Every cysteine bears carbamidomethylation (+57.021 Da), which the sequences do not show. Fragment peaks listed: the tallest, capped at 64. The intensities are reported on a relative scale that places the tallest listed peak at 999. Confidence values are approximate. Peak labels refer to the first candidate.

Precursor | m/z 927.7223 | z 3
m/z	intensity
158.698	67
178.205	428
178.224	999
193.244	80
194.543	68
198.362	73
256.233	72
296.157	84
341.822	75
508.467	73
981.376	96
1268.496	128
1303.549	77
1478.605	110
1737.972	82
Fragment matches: 981.376 = y7, 1268.496 = y10, 1303.549 = b10, 1478.605 = y12
Putative peptide: K(gg)CLSTHACACPLTDAECVECER
Conf.: 60%
Neutral mass: 2780.145 Da

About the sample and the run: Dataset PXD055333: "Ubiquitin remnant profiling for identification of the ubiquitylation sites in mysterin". The sample material stems from Homo sapiens. Experimental condition: strain: HEK293T; material: cells; genotype: mysterin RZ finger mutant (H4509A) overexpression; extract: K-ε-GG ubiquitin remnant peptide enrichment. Digestion of the proteins employed trypsin. The fragmentation method was HCD, and the measurements were made on Orbitrap Fusion Lumos.